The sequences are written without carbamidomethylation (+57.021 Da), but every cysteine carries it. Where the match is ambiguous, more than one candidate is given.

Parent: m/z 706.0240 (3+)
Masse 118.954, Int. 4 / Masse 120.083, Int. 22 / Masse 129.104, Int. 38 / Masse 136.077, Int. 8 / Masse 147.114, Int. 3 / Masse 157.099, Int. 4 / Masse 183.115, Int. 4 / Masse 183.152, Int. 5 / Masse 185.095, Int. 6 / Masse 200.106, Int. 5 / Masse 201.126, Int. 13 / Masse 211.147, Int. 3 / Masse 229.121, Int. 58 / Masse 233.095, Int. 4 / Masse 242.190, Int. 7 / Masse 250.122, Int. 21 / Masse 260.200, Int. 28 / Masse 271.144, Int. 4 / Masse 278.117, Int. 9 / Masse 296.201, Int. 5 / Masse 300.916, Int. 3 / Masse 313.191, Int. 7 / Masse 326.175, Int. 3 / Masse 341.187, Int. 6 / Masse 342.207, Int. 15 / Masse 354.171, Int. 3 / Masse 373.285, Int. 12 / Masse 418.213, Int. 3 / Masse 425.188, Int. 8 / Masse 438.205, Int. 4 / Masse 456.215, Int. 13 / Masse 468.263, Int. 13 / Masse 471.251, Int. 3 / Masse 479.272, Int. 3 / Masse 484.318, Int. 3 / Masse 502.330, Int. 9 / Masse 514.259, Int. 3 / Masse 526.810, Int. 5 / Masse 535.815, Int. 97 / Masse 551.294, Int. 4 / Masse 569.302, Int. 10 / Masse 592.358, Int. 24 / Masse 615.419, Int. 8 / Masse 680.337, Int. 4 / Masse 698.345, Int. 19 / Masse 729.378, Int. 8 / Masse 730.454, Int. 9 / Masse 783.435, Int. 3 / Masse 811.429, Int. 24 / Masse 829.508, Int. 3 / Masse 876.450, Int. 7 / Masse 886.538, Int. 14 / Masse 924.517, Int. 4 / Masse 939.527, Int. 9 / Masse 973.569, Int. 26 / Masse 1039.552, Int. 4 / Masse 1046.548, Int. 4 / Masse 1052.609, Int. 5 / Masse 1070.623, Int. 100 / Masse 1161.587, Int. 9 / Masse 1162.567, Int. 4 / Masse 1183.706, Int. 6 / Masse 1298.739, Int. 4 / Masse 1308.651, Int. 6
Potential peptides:
- NYFAAQIFN[Deamidated]GLFGGFPHSK, probability 95%
PTMs: deamidation on N9
Chemical formula: C102H138N24O26
Precursor mass error: +13.6 ppm
Intensity explained: 20%
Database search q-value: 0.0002
Neutral mass: 2115.050 Da
Ions assigned: 120.08: imm F, 129.10: y1-H2O, 136.08: imm Y, 147.11: y1, 250.12: a2, 278.12: b2, 425.19: b3, 468.26: y4, 729.38: y7, 876.45: y8, 1046.55: y10, 1161.59: y11, 1308.65: y12

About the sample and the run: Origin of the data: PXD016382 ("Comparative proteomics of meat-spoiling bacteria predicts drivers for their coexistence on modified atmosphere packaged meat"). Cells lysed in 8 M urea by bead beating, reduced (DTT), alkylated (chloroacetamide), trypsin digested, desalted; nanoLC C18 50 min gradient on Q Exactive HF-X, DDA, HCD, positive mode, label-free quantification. Sample conditions: material: bacterial cells; medium: meat simulation medium; time: exponential growth phase. enzyme=trypsin. The measurements used Q Exactive HF-X as the mass spectrometer and HCD for fragmentation.